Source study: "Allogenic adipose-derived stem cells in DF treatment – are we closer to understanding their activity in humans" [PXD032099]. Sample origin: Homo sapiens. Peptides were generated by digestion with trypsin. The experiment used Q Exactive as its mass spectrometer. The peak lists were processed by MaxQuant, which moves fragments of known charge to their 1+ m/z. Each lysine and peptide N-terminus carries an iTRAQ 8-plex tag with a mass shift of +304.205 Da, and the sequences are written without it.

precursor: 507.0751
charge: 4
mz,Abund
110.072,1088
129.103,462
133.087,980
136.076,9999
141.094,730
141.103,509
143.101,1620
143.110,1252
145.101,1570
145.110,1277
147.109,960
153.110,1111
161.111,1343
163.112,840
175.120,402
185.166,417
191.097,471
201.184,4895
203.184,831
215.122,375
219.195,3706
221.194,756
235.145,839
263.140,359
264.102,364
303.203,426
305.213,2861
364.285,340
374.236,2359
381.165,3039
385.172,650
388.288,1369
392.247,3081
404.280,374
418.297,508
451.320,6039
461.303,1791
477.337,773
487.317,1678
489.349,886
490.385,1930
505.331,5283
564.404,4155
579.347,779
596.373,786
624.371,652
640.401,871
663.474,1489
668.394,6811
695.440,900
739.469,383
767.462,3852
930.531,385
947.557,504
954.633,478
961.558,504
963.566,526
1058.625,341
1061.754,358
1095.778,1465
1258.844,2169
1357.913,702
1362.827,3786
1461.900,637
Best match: SIYVYKVLK
Estimated confidence: high, 99%
Elemental formula: C76[13C]21H161N20[15N]3O22
Monoisotopic mass: 2024.2802 Da
Bond coverage: 8 of 8
Cleavage: one end was not made by the enzyme
Residues whose order the peaks leave open: none
Peak assignments:
136.076  imm(Y)
235.145  internal YV-CO
263.140  internal YV
305.213  whole tag
392.247  b1
451.320  y1
477.337  a2
487.317  b2-H2O
505.331  b2
564.404  y2
596.373  internal YK
640.401  a3
663.474  y3
668.394  b3
695.440  internal VYK
739.469  a4
767.462  b4
930.531  b5
1095.778  y4
1258.844  y5
1357.913  y6
1362.827  b6
1461.900  b7